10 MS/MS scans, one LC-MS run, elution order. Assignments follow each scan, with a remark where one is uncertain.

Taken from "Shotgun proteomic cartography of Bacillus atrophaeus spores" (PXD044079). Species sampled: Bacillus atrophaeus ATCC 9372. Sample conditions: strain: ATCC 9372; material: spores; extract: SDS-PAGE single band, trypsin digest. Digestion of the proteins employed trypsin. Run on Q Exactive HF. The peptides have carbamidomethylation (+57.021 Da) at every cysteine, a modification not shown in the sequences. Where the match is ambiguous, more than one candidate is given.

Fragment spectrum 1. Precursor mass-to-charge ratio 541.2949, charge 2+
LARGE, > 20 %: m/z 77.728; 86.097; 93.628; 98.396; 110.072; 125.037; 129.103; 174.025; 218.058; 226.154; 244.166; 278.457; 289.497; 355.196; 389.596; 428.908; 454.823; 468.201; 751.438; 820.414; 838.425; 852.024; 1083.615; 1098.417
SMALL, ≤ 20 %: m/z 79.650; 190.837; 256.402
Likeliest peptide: GCLHLKEPK (confident)
Formula: C47H80N14O13S; Observed mass: 1080.575 Da
Matched peaks:
244.166  y2
751.438  y6
218.058  b2
468.201  b4
355.196  b6++
838.425  b7
129.103  y1-H2O
226.154  y2-H2O
820.414  b7-H2O
86.097  Imm-L/I
110.072  Imm-H

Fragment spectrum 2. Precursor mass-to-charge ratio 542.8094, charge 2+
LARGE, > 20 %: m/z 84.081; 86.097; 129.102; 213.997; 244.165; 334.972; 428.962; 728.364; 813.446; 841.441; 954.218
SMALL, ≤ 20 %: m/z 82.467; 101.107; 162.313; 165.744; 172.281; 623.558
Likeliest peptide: ARVGENTIPK (tentative)
Observed mass: 1083.604 Da
Matched peaks:
244.165  y2
728.364  b7
841.441  b8
129.102  y1-H2O
84.081  Imm-K-NH3
86.097  Imm-L/I
101.107  Imm-K

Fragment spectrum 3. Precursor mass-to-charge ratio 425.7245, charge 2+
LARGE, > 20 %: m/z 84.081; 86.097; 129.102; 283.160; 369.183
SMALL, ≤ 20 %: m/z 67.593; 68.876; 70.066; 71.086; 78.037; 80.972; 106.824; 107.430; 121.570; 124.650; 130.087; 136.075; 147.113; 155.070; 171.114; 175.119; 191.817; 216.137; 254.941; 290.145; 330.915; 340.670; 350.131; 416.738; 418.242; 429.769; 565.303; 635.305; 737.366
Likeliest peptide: LGDFKDR (confident)
Formula: C37H59N11O12; Observed mass: 849.434 Da
Matched peaks:
175.119  y1
290.145  y2
418.242  y3
565.303  y4
283.160  y4++
340.670  y5++
737.366  y6
369.183  y6++
171.114  b2
84.081  Imm-K-NH3
86.097  Imm-L/I

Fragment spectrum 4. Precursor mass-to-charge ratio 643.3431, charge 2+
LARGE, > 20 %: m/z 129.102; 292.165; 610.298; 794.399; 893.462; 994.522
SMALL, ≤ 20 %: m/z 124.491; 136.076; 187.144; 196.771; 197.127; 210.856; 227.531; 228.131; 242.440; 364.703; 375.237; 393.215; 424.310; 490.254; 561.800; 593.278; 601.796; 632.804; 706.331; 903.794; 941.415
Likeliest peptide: YKTVYEQAGVK (fairly confident)
Formula: C59H92N14O18; Observed mass: 1284.672 Da
Matched peaks:
794.399  y7
893.462  y8
994.522  y9
561.800  y10++
292.165  b2
393.215  b3
129.102  y1-H2O
136.076  Imm-Y

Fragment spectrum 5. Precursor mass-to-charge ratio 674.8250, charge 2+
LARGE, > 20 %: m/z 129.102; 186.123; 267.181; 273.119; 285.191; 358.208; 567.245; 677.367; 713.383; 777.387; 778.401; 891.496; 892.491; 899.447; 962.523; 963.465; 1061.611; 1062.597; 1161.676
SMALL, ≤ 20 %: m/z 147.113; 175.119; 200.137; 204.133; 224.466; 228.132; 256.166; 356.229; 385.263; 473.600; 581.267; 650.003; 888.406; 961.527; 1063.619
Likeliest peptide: ASNIGEPIAM(ox)DSK (fairly confident)
Formula: C55H93N15O22S; Observed mass: 1347.635 Da
Matched peaks:
147.113  y1
567.245  y5
777.387  y7
273.119  b3
129.102  y1-H2O
713.383  y7-CH4SO
888.406  y8-H2O
899.447  y9-CH4SO

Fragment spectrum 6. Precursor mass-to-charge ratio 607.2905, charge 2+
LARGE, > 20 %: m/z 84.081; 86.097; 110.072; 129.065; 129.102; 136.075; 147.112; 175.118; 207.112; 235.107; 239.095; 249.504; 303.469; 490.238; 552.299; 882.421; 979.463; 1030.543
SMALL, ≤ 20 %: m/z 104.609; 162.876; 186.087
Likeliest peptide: AYPSNEIYEK (fairly confident)
Formula: C55H80N12O19; Observed mass: 1212.566 Da
Matched peaks:
147.112  y1
552.299  y4
882.421  y7
979.463  y8
490.238  y8++
235.107  b2
129.102  y1-H2O
207.112  a2
84.081  Imm-K-NH3
86.097  Imm-L/I
136.075  Imm-Y

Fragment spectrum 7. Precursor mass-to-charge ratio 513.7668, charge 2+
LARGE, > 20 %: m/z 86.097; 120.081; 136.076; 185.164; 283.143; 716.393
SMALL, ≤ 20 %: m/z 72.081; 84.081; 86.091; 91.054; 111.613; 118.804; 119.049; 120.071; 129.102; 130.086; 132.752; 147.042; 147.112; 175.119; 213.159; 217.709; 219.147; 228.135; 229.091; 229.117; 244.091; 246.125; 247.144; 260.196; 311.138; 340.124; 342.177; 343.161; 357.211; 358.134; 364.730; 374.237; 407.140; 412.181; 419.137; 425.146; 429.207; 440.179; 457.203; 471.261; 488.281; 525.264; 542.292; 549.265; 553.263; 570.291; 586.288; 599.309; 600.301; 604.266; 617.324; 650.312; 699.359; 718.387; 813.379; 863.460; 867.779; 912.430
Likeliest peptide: YFVENNIK (confident)
Formula: C48H71N11O14; Observed mass: 1025.519 Da
Matched peaks:
147.112  y1
260.196  y2
374.237  y3
488.281  y4
617.324  y5
716.393  y6
863.460  y7
311.138  b2
129.102  y1-H2O
130.086  y1-NH3
357.211  y3-NH3
599.309  y5-H2O
600.301  y5-NH3
699.359  y6-NH3
283.143  a2
219.147  int. FV-CO
228.135  int. NI
229.091  int. NN
229.117  int. VE
244.091  int. EN
247.144  int. FV
340.124  int. ENN-H2O
342.177  int. NNI
343.161  int. VEN
358.134  int. ENN
457.203  int. VENN
72.081  Imm-V
84.081  Imm-K-NH3
86.097  Imm-L/I
120.081  Imm-F
136.076  Imm-Y

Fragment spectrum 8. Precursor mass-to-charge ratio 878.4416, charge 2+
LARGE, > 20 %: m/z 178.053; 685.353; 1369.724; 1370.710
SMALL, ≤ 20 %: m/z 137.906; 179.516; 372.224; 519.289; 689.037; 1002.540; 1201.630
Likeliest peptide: NGNTPAAQQNQLFGPAK (fairly confident)
Formula: C75H118N24O25; Observed mass: 1754.869 Da
Matched peaks:
372.224  y4
519.289  y5
1002.540  y9
1201.630  y11
1369.724  y13
685.353  y13++

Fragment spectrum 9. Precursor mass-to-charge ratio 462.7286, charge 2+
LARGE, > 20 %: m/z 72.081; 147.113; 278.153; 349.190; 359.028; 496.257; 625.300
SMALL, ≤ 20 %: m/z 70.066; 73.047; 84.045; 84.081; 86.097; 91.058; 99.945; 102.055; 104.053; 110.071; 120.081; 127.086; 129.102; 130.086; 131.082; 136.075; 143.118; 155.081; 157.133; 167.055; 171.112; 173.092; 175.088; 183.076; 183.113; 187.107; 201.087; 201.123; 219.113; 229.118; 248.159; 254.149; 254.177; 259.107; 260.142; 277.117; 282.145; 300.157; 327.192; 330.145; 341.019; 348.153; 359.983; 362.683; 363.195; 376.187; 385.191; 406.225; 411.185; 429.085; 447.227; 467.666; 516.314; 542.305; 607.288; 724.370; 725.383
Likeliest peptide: EAVEFAMK (confident)
Formula: C41H65N9O13S; Observed mass: 923.443 Da
Matched peaks:
147.113  y1
278.153  y2
349.190  y3
496.257  y4
625.300  y5
724.370  y6
362.683  y6++
201.087  b2
300.157  b3
129.102  y1-H2O
130.086  y1-NH3
260.142  y2-H2O
607.288  y5-H2O
183.076  b2-H2O
282.145  b3-H2O
411.185  b4-H2O
102.055  a1
173.092  a2
143.118  int. AV-CO
171.112  int. AV
201.123  int. VE-CO
219.113  int. FA
229.118  int. VE
259.107  int. EF-H2O
277.117  int. EF
330.145  int. EFA-H2O
348.153  int. EFA
376.187  int. VEF
72.081  Imm-V
84.045  Imm-E-H2O
84.081  Imm-K-NH3
104.053  Imm-M
120.081  Imm-F

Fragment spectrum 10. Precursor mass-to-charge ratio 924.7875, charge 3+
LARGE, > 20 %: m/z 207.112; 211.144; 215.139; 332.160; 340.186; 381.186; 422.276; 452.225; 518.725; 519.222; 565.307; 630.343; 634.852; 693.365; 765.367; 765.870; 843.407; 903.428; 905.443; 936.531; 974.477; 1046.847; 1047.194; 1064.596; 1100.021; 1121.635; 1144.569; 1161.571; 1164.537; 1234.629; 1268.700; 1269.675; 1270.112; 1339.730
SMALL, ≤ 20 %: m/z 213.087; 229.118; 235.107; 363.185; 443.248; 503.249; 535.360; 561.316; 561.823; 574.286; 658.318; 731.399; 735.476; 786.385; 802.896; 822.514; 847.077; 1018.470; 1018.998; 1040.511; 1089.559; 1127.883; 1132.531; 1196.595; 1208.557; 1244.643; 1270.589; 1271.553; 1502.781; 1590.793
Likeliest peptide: SFPIEYAM(ox)NNSYAFGGANSSIIFKK (confident)
Formula: C127H186N30O38S; Observed mass: 2771.341 Da
Matched peaks:
422.276  y3
535.360  y4
735.476  y6
822.514  y7
1064.596  y10
1121.635  y11
561.316  y11++
1268.700  y12
634.852  y12++
1339.730  y13
1502.781  y14
1100.021  y20++
1164.537  y21++
235.107  b2
332.160  b3
574.286  b5
974.477  y18-NH3++
207.112  a2
340.186  int. PIE
503.249  int. PIEY
561.823  y11++ isotope